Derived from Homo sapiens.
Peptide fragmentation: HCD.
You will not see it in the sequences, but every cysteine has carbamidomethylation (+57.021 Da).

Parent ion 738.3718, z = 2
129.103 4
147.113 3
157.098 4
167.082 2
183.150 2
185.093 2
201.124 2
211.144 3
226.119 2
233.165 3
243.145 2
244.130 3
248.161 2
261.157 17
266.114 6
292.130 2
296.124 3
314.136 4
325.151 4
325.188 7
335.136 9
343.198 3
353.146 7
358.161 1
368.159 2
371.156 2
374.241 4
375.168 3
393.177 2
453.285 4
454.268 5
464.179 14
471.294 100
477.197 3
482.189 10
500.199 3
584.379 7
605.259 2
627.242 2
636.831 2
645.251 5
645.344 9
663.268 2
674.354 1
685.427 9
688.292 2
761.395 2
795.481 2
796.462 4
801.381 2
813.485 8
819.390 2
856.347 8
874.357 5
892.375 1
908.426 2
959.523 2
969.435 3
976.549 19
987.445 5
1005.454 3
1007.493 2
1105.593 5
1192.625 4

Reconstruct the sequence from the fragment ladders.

The precursor at m/z 738.3718 with charge 2+ has a neutral mass of 1474.729 Da.

Take water plus a proton (19.018) as the start and read the y series from the C-terminus:
y1 147.113: +128.095 = K
y2 261.157: +114.044 = N
y3 374.241: +113.084 = L/I
y4 471.294: +97.053 = P
y5 584.379: +113.085 = L/I
y6 685.427: +101.048 = T
y7 813.485: +128.058 = Q
y8 976.549: +163.064 = Y
y9 1105.593: +129.044 = E
y10 1192.625: +87.032 = S
Final y -> MH+: 283.11 = an unread stretch

The b series goes from the N-terminus, and its starting value is a proton (1.007):
b(n) 371.156: +370.149 = an unread stretch
b(n) 500.199: +129.043 = E
b(n) 663.268: +163.069 = Y
b(n) 892.375: +229.107 = a gap, perhaps Q + T
b(n) 1005.454: +113.079 = L/I

Result: [283.11]SEYQTLPLNK, incomplete where a mass is shown. I and L are not distinguished.

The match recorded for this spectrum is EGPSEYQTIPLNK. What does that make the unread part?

283.11 = EGP (calculated 283.117)
The peptide's calculated mass is 1474.730 Da.

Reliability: 99%
Fragment ions: 147.113 y1 | 261.157 y2 | 374.241 y3 | 471.294 y4 | 584.379 y5 | 685.427 y6 | 813.485 y7 | 976.549 y8 | 1105.593 y9 | 1192.625 y10 | 645.344 y11 2+ | 371.156 b4 | 500.199 b5 | 663.268 b6 | 892.375 b8 | 1005.454 b9 | 129.103 y1-H2O | 243.145 y2-H2O | 244.130 y2-NH3 | 453.285 y4-H2O | 454.268 y4-NH3 | 795.481 y7-H2O | 796.462 y7-NH3 | 959.523 y8-NH3 | 636.831 y11-NH3 2+ | 266.114 b3-H2O | 353.146 b4-H2O | 482.189 b5-H2O | 645.251 b6-H2O | 874.357 b8-H2O | 987.445 b9-H2O | 157.098 internal-PS-CO | 167.082 internal-PS-H2O | 183.150 internal-IP-CO | 185.093 internal-PS | 211.144 internal-IP | 292.130 internal-YQ | 296.124 internal-PSE-H2O | 314.136 internal-PSE | 325.188 internal-PLN | 343.198 internal-QTI | 375.168 internal-YQT-H2O | 393.177 internal-YQT | 477.197 internal-PSEY | 605.259 internal-PSEYQ